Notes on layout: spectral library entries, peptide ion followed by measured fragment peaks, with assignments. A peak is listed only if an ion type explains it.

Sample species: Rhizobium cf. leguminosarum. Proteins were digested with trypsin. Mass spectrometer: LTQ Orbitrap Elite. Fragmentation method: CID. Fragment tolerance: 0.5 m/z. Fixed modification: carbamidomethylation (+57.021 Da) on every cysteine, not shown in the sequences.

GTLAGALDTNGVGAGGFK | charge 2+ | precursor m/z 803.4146
343.02 9 b4
382.02 9 b5-H2O
408.01 32 y4
453.04 33 b6-H2O
454.00 8 b6-H2O isotope
471.04 10 b6
479.04 13 y5
536.12 75 y6
537.09 18 y6 isotope
556.10 7 a7
566.18 41 b7-H2O
567.10 8 b7-H2O isotope
584.15 21 b7
635.19 13 y7
667.68 21 y15 2+
681.19 9 b8-H2O
692.21 36 y8
693.17 13 y8 isotope
699.19 14 b8
724.19 29 y16 2+
782.20 10 b9-H2O
794.26 23 precursor-H2O 2+
896.23 9 b10-H2O
907.28 38 y10
908.21 13 y10 isotope
914.37 12 b10
1004.37 19 y11-H2O
1022.35 100 y11
1023.36 40 y11 isotope
1052.35 25 b12-H2O
1070.38 26 b12
1071.29 9 b12 isotope
1110.35 9 b13-NH3
1118.38 11 y12-NH3
1135.43 66 y12
1136.38 37 y12 isotope
1180.55 7 b14-H2O
1198.46 11 b14
1206.46 18 y13
1207.36 8 y13 isotope
1245.52 8 y14-H2O
1263.46 38 y14
1264.53 27 y14 isotope
P(correct): 0.99

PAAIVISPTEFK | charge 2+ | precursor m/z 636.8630
239.97 28 b3
294.00 6 y2
325.09 30 a4
353.03 48 b4
354.05 5 b4 isotope
424.12 10 a5
452.16 59 b5
453.11 10 b5 isotope
565.33 42 b6
566.27 7 b6 isotope
588.44 3 y11 2+
621.28 20 y5
622.29 6 y5 isotope
652.31 8 b7
690.23 5 y6-H2O
708.28 65 y6
709.33 23 y6 isotope
821.38 100 y7
822.42 40 y7 isotope
850.45 3 b9
920.52 94 y8
921.46 39 y8 isotope
979.56 12 b10
980.53 5 b10 isotope
1033.55 18 y9
1034.47 14 y9 isotope
1104.57 29 y10
1105.57 19 y10 isotope
1126.62 6 b11
1175.69 4 y11
1176.62 3 y11 isotope
P(correct): 0.99